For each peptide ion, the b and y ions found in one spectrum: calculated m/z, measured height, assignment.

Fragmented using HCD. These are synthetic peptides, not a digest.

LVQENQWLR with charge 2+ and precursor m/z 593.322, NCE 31
175.119	17	y1
213.160	18	b2
288.203	13	y2
341.218	4	b3
474.282	18	y3
487.246	6	y7^2
536.780	4	y8^2
584.304	1	b5
602.341	9	y4
712.362	1	b6
716.384	23	y5
845.426	51	y6
973.485	100	y7
1072.553	7	y8

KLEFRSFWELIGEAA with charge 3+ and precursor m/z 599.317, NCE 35
161.092	52	y2
242.186	2	b2
290.135	1	y3
347.156	2	y4
454.753	1	b7^2
460.240	1	y5
547.793	7	b8^2
612.314	68	b9^2
668.856	100	b10^2
674.398	2	b5
725.398	20	b11^2
753.909	22	b12^2
761.430	1	b6
818.430	13	b13^2
853.949	1	b14^2
908.499	3	b7
1094.578	5	b8
1223.621	12	b9
1336.705	9	b10
1449.789	1	b11

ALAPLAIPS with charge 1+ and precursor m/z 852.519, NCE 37
185.128	38	b2
203.103	32	y2
256.166	49	b3
316.187	4	y3
353.218	100	b4
466.302	75	b5
537.340	36	b6
650.424	3	b7

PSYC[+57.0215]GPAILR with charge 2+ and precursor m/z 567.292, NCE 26
175.119	34	y1
185.092	74	b2
288.203	22	y2
348.155	33	b3
475.250	34	y8^2
508.186	23	b4
518.766	13	y9^2
569.377	36	y5
626.398	94	y6
786.429	100	y7
846.381	11	b8
949.492	89	y8
1036.524	69	y9

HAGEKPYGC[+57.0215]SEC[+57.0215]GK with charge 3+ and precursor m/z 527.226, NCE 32
147.113	36	y1
204.134	31	y2
209.103	100	b2
310.661	28	b6^2
364.165	55	y3
392.193	48	b7^2
523.262	42	b5
686.287	55	y12^2
721.806	88	y13^2
740.270	39	y6
797.292	94	y7
960.355	54	y8
1057.408	77	y9

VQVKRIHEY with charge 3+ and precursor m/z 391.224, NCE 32
182.081	100	y1
228.134	51	b2
311.124	7	y2
431.275	30	b7^2
448.183	33	y3
472.769	66	y7^2
495.796	4	b8^2
536.799	32	y8^2
561.267	6	y4
611.399	6	b5
717.368	29	y5
845.463	90	y6
944.531	15	y7

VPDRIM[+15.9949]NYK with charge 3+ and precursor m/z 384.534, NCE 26
147.113	5	y1
197.128	1	b2
310.176	3	y2
420.723	6	y6^2
421.713	1	b7^2
424.219	1	y3
468.257	1	b4
478.237	14	y7^2
526.763	100	y8^2
571.254	1	y4
684.339	1	y5
840.440	1	y6
842.419	3	b7
955.467	1	y7

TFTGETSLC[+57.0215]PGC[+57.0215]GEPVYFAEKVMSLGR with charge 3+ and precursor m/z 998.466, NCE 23
175.119	1	y1
232.140	2	y2
249.123	7	b2
345.224	1	y3
350.171	3	b3
407.193	1	b4
432.257	2	y4
495.774	1	y9^2
536.235	5	b5
563.297	2	y5
569.308	2	y10^2
637.283	3	b6
650.840	3	y11^2
662.365	2	y6
724.315	2	b7
748.900	8	y13^2
790.460	2	y7
813.421	1	y14^2
837.399	3	b8
841.932	4	y15^2
919.503	1	y8
921.948	2	y16^2
950.458	3	y17^2
990.540	3	y9
997.430	5	b9
998.985	100	y18^2
1079.000	39	y19^2
1135.542	9	y20^2
1137.609	2	y10
1179.058	12	y21^2
1229.582	13	y22^2
1294.103	2	y23^2
1300.672	3	y11
1322.614	6	y24^2
1373.138	6	y25^2
1496.793	5	y13
1497.599	1	b14
1682.857	1	y15
1996.962	1	y18

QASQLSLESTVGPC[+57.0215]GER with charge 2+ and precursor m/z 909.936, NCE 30
175.119	14	y1
200.103	15	b2
287.135	12	b3
528.278	10	b5
618.266	23	y5
675.288	97	y6
774.356	33	y7
875.404	32	y8
962.436	69	y9
1091.479	65	y10
1204.563	40	y11
1291.595	100	y12
1404.679	29	y13

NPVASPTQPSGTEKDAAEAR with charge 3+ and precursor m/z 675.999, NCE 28
175.119	1	y1
212.103	18	b2
246.156	10	y2
311.171	36	b3
380.701	1	y7^2
382.208	17	b4
445.222	1	y8^2
446.236	1	y4
469.241	8	b5
495.746	1	y9^2
517.273	6	y5
524.257	1	y10^2
567.773	1	y11^2
616.299	25	y12^2
632.300	6	y6
667.341	1	b7
680.329	5	y13^2
730.852	6	y14^2
760.395	2	y7
779.379	100	y15^2
795.400	1	b8
822.895	79	y16^2
858.413	96	y17^2
889.437	2	y8
907.948	20	y18^2
956.474	1	y19^2
990.485	1	y9
1047.506	2	y10
1134.539	1	y11
1231.591	22	y12
1359.650	1	y13